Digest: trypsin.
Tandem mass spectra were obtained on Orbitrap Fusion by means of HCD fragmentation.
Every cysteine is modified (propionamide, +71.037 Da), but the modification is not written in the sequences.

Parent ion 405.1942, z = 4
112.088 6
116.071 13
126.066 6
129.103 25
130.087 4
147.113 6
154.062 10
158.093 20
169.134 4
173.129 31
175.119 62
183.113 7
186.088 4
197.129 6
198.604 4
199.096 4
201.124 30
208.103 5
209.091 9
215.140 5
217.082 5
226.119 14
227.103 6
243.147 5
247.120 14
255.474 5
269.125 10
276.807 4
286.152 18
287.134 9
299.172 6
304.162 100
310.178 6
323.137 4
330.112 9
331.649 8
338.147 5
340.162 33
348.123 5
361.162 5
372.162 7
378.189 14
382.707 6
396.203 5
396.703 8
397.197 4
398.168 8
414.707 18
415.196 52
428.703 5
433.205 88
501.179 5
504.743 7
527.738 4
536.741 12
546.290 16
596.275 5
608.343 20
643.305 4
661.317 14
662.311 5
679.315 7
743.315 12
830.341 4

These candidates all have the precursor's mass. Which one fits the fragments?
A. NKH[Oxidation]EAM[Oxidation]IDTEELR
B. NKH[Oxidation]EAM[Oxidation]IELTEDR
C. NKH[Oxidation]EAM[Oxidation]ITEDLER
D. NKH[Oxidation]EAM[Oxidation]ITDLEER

D

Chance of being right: 90%
Peak assignments: 112.088: immonium R-NH3, 158.093: y1-NH3, 175.119: y1, 197.129: int(IT-H2O), 198.604: b3++, 208.103: y3-H2O++, 215.140: int(IT), 217.082: int(TD), 226.119: b2-NH3, 243.147: b2, 286.152: y2-H2O, 287.134: y2-NH3, 304.162: y2, 330.112: int(EAM[Oxidation]-H2O), 348.123: int(EAM[Oxidation]), 372.162: b6++, 378.189: b3-H2O, 396.203: b3, 415.196: y3-H2O, 428.703: b7++, 433.205: y3, 501.179: int(H[Oxidation]EAM[Oxidation]), 527.738: b9-H2O++, 536.741: b9++, 546.290: y4, 596.275: b5, 643.305: y5-H2O, 661.317: y5, 679.315: y11-H2O++, 743.315: b6